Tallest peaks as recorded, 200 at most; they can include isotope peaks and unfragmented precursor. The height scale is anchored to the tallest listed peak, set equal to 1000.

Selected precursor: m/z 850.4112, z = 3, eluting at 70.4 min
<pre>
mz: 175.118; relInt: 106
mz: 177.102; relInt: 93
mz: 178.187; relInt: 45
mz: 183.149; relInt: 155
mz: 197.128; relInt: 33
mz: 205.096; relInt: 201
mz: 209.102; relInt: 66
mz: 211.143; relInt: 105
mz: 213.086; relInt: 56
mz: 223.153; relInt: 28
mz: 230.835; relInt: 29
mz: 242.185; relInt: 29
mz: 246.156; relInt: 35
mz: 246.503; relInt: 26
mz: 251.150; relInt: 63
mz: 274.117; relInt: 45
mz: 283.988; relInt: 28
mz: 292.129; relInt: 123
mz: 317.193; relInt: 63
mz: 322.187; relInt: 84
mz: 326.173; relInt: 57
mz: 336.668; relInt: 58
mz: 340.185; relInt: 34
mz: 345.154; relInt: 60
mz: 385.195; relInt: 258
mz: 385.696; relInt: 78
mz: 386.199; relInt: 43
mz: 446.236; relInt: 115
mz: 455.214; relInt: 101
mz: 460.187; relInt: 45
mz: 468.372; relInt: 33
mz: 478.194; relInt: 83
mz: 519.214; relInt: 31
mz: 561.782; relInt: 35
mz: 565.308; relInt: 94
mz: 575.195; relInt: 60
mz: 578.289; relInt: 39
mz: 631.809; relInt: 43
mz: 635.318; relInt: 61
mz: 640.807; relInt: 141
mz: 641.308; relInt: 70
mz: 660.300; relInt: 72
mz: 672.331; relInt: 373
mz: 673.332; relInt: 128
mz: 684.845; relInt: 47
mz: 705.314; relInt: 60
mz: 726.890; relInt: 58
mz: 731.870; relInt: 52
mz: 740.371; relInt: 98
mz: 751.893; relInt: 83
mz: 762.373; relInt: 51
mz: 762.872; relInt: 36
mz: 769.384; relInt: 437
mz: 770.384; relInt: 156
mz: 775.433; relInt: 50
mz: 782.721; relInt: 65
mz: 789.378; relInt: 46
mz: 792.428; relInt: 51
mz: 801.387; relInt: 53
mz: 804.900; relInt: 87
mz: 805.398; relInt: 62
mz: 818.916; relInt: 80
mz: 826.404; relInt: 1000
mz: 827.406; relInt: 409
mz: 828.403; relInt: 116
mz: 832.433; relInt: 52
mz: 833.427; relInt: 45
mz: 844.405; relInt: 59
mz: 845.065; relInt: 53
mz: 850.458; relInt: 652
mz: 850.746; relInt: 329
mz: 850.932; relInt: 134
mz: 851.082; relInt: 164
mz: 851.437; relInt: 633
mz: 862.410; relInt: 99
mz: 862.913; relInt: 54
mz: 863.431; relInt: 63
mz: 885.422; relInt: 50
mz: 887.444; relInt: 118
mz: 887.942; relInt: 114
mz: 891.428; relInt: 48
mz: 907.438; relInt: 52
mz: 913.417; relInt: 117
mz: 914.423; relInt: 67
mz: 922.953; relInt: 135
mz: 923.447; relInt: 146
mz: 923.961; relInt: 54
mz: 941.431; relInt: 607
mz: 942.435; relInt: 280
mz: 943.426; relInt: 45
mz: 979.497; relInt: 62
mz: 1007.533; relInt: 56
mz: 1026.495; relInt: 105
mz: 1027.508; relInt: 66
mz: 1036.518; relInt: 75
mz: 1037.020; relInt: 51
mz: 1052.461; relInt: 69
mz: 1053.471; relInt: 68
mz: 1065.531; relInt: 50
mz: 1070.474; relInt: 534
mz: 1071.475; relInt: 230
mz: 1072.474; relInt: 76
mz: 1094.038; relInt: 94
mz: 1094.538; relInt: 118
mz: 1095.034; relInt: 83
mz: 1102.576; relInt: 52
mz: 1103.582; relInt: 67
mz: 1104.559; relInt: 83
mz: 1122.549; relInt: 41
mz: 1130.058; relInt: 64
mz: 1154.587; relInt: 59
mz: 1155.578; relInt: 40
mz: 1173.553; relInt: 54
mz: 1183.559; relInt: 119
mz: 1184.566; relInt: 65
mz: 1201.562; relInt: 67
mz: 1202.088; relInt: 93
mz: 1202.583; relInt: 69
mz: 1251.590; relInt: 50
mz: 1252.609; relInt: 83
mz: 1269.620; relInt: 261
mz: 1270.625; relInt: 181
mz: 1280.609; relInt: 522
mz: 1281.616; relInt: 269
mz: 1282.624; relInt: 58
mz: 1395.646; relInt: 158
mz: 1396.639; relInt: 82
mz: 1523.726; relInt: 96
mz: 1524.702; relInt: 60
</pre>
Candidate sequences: {"FGSADNIAHLKDPLEDGPPEEAAR": "firm, 99%"}
Modifications: none | Error: -3.0 ppm | Matched intensity: 73% | Backbone bonds with an ion: 22 of 23 | Protein match: Transmembrane and coiled-coil domains protein 2 (TMCC2, O75069) | Residues: 436-459
Peak labels:
- y1+, 175.118
- y2+, 246.156
- y3+, 317.193
- y4+, 446.236
- y6+, 672.331
- y6++, 336.668
- y7+, 769.384
- y7++, 385.195
- y8+, 826.404
- y9+, 941.431
- y10+, 1070.474
- y11+, 1183.559
- y12+, 1280.609
- y12++, 640.807
- y13+, 1395.646
- y14+, 1523.726
- y14++, 762.373
- y15++, 818.916
- y16++, 887.444
- y17++, 922.953
- y18++, 979.497
- y19++, 1036.518
- y20++, 1094.038
- y23++, 1201.562
- y23+++, 801.387
- b2+, 205.096
- b3+, 292.129
- b5+, 478.194
- b7+, 705.314
- b9+, 913.417
- b10+, 1026.495
- b11+, 1154.587
- b12+, 1269.620
- b12++, 635.318
- b14++, 740.371
- b15++, 804.900
- b16++, 862.410
- y10-H2O+, 1052.461
- y12-H2O++, 631.809
- b3-H2O+, 274.117
- b4-H2O+, 345.154
- b5-H2O+, 460.187
- b12-H2O+, 1251.590
- b12-NH3+, 1252.609
- b14-NH3++, 731.870
- a2+, 177.102
- a9+, 885.422
- parent-H2O+++, 844.405
- int(PL-CO), 183.149
- int(AH), 209.102
- int(PL), 211.143
- int(DP), 213.086
- int(HL-CO), 223.153
- int(LK), 242.185
- int(HL), 251.150
- int(IAH), 322.187
- int(DPL), 326.173
- int(PLE), 340.185
- int(DPLE), 455.214
- y7++ isotope, 385.696
- y7++ 2nd isotope, 386.199
- y12++ isotope, 641.308
- y6+ isotope, 673.332
- y14++ isotope, 762.872
- y7+ isotope, 770.384
- b15++ isotope, 805.398
- y8+ isotope, 827.406
- y8+ 2nd isotope, 828.403
- b16++ isotope, 862.913
- y16++ isotope, 887.942
- b9+ isotope, 914.423
- y17++ isotope, 923.447
- y9+ isotope, 942.435
- y19++ isotope, 1037.020
- y10-H2O+ isotope, 1053.471
- y10+ isotope, 1071.475
- y10+ 2nd isotope, 1072.474
- y20++ isotope, 1094.538
- y20++ 2nd isotope, 1095.034
- y11+ isotope, 1184.566
- b12+ isotope, 1270.625
- y12+ isotope, 1281.616
- y12+ 2nd isotope, 1282.624
- y13+ isotope, 1396.639

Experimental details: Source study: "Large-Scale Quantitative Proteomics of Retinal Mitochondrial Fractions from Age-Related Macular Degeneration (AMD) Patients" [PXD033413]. Material from Homo sapiens was analysed. Recorded for this sample: material: retinal pigment epithelium, organelle-enriched fraction; clinical group: early AMD (Minnesota Grading System stage 2). Enzyme: trypsin. Instrument for these spectra: Orbitrap Fusion Lumos.